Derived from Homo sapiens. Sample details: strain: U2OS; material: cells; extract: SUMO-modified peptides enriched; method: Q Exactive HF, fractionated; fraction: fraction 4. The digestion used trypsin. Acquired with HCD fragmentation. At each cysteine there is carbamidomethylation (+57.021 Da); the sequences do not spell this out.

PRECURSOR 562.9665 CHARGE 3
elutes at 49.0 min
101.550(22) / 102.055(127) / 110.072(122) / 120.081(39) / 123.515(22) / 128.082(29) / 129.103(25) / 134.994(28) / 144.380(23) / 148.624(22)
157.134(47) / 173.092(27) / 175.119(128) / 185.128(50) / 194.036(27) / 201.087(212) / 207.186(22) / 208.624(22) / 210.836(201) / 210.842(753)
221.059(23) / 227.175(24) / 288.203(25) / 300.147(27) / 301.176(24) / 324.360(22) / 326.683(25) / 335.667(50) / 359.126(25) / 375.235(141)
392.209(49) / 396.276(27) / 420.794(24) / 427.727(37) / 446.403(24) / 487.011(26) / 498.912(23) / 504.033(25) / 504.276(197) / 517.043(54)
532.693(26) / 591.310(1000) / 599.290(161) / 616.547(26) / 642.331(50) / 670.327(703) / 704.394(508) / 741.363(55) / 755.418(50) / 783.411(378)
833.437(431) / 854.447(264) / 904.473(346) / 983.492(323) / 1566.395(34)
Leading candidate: QRNAEALAELSESLR - firm, 98%
Modifications: none; Monoisotopic mass: 1685.8697 Da; Precursor mass error: +4.7 ppm; Intensity explained: 74%; Residues the ladder does not order: Q1-E5
Explained peaks: 175.12 [y1+], 288.20 [y2+], 375.24 [y3+], 504.28 [y4+], 591.31 [y5+], 704.39 [y6+], 833.44 [y7+], 904.47 [y8+], 599.29 [b5+], 300.15 [b5++], 670.33 [b6+], 335.67 [b6++], 783.41 [b7+], 392.21 [b7++], 854.45 [b8+], 427.73 [b8++], 983.49 [b9+], 642.33 [a6+], 755.42 [a7+], 157.13 [internal AL-CO], 173.09 [internal AE-CO], 185.13 [internal AL], 201.09 [internal AE], 102.06 [Imm-E]